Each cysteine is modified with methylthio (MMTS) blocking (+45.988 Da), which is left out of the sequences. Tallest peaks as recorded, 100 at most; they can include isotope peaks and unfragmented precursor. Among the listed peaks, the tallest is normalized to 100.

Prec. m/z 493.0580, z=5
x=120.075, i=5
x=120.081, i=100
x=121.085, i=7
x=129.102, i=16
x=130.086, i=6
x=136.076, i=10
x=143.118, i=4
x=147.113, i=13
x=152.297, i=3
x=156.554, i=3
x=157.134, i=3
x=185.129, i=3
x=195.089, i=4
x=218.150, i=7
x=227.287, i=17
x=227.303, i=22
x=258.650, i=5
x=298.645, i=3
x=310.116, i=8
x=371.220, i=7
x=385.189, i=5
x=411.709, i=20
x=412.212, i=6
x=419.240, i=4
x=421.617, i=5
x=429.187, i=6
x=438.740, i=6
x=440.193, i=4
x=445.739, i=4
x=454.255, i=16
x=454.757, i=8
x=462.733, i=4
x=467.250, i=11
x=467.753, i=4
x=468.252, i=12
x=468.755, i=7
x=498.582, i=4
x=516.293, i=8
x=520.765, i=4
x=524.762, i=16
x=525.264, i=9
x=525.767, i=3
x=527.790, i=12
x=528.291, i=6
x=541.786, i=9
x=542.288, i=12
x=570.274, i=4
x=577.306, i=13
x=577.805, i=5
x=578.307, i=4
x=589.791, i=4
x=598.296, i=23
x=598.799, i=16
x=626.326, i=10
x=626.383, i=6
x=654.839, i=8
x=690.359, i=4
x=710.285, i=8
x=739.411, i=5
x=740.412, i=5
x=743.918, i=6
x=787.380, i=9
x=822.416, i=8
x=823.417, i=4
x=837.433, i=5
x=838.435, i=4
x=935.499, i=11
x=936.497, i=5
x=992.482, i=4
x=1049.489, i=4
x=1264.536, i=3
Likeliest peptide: KVDGHDLGLFAIFDGHLGHDVAK
Est. probability: 99%
Error: -0.6 ppm
Measured neutral mass: 2460.254 Da
Matched peaks: 120.081 Imm-F, 121.085 Imm-F 13C, 129.102 y1-H2O, 130.086 y1-NH3, 147.113 y1, 157.134 internal AI-CO, 185.129 internal AI, 195.089 internal GH, 218.150 y2, 310.116 internal DGH, 411.709 b8++, 412.212 b8++ 13C, 438.740 y8++, 467.250 y9++, 467.753 y9++ 13C, 468.252 b9++, 468.755 b9++ 13C, 524.762 y10++, 525.264 y10++ 13C, 525.767 y10++ 13C2, 541.786 b10++, 577.306 b11++, 577.805 b11++ 13C, 578.307 b11++ 13C2, 598.296 y11++, 598.799 y11++ 13C, 626.326 y6, 654.839 y12++, 690.359 y13++, 739.411 y7, 740.412 y7 13C, 822.416 b8, 823.417 b8 13C, 935.499 b9, 936.497 b9 13C

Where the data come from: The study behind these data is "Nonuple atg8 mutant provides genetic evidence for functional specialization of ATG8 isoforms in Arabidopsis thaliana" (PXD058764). The sample was obtained from Arabidopsis thaliana. Recorded for this sample: strain: Col-0; material: seedlings, 7-day-old; extract: streptavidin pull-down of biotinylated proteins, on-bead trypsin digest. Digestion of the proteins employed trypsin. MS/MS on Orbitrap Exploris 480, fragmentation by HCD.